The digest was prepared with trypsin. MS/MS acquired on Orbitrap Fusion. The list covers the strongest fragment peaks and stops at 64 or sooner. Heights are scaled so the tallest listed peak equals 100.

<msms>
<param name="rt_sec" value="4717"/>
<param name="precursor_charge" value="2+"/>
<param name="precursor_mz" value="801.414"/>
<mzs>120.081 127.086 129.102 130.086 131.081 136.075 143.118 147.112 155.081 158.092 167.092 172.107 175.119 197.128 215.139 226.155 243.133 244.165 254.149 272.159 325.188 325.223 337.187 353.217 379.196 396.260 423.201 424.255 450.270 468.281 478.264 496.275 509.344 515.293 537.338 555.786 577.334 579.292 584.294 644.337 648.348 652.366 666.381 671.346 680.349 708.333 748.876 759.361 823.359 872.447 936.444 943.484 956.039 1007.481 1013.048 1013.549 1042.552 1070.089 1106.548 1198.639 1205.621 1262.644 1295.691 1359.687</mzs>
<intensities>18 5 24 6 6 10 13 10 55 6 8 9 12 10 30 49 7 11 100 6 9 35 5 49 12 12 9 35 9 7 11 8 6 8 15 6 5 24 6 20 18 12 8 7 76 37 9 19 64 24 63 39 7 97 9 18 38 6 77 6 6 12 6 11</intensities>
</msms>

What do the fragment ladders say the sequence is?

Precursor m/z 801.414 at 2+ works out to 1600.813 Da neutral mass.

From a start of water plus a proton (19.018), the y ions read from the C-terminal end:
y1 175.119: +156.101 = R
y3 423.201: +248.082 = perhaps M(+15.99) + T (order unknown)
y(n) 579.292: +156.091 = perhaps R, or G + V (order unknown)
y(n) 708.333: +129.041 = E
y(n) 823.359: +115.026 = D
y(n) 936.444: +113.085 = L/I
y(n) 1007.481: +71.037 = A
y(n) 1106.548: +99.067 = V
y(n) 1205.621: +99.073 = V
y(n) 1262.644: +57.023 = G
y(n) 1359.687: +97.043 = P
What is left from the last y ion to MH+: 242.13 = perhaps E + L/I, or K + N (order unknown)

b ions: N-terminus first, starting mass one proton (1.007):
b2 243.133: +242.126 = perhaps E + L/I, or K + N (order unknown)
b(n) 496.275: +253.142 = perhaps P + R (order unknown)
b(n) 666.381: +170.106 = perhaps A + V, or G + L/I (order unknown)

Combined: [242.126 Da]PGVVALDE[156.091 Da][248.082 Da]R. These steps give only the mass of each gap. L = Leu or Ile.

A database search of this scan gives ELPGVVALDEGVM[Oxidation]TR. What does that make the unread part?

The gap of 242.126 is EL, calculated 242.127.
The gap of 156.091 is GV, calculated 156.090.
The gap of 248.082 is M[Oxidation]T, calculated 248.083.
The peptide's calculated mass is 1600.813 Da.

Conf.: secure
Fragment assignments: 254.149 [int. PGV], 1007.481 [y9], 1106.548 [y10], 680.349 [y13^2+], 823.359 [y7], 936.444 [y8], 155.081 [int. PG], 353.217 [int. PGVV], 943.484 [y9-CH4SO], 1042.552 [y10-CH4SO], 708.333 [y6], 424.255 [int. PGVVA], 215.139 [a2], 872.447 [y8-CH4SO], 579.292 [y5], 644.337 [y6-CH4SO], 759.361 [y7-CH4SO], 648.348 [y13-CH4SO^2+], 537.338 [int. PGVVAL], 1262.644 [y12], 175.119 [y1], 379.196 [b4-H2O], 478.264 [b5-H2O], 1359.687 [y13], 423.201 [y3], 666.381 [b7], 496.275 [b5], 515.293 [y5-CH4SO], 468.281 [a5], 671.346 [y13-H2O^2+], 243.133 [b2], 1295.691 [y13-CH4SO], 1198.639 [y12-CH4SO], 158.092 [y1-NH3], 1205.621 [y11], 577.334 [b6-H2O], 127.086 [int. PG-CO]